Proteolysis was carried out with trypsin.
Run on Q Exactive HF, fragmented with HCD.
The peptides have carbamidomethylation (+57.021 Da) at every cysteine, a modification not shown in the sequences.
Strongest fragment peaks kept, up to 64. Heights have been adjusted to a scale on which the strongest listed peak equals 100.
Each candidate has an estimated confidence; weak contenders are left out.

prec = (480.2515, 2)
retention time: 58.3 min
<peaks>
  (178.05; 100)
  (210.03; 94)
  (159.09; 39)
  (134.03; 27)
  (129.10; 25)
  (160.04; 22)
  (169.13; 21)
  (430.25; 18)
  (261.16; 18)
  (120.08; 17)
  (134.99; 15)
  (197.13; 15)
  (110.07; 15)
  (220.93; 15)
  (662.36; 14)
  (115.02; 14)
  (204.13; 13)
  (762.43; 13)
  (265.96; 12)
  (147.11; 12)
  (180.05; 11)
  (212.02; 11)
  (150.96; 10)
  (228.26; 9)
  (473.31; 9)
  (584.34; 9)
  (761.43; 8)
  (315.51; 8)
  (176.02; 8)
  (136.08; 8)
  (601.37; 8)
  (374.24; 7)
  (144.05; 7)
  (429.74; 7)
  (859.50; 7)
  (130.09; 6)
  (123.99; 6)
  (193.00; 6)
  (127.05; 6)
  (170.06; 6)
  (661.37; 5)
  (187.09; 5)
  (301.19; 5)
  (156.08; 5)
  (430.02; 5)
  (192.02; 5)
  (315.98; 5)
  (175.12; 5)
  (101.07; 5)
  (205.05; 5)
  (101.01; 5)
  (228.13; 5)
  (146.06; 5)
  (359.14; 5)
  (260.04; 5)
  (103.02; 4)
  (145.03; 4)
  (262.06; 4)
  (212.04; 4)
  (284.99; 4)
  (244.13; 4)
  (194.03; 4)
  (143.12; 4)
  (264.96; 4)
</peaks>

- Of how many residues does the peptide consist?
  It contains 8 residues.

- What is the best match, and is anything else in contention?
  DGWQVINK
Confidence: very strong

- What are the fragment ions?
  - y1 +K, 147.11
- y2 +N, 261.16
- y3 +I, 374.24
- y4 +V, 473.31
- y5 +Q, 601.37
- y5^2, 301.19
- b3 +DGW, 359.14
- y1-H2O, 129.10
- y1-NH3, 130.09
- y5-NH3, 584.34
- imm(Q), 101.07
- imm(W), 159.09

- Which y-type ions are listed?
  y1, y2, y3, y4 and y5.

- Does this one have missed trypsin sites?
  There are none.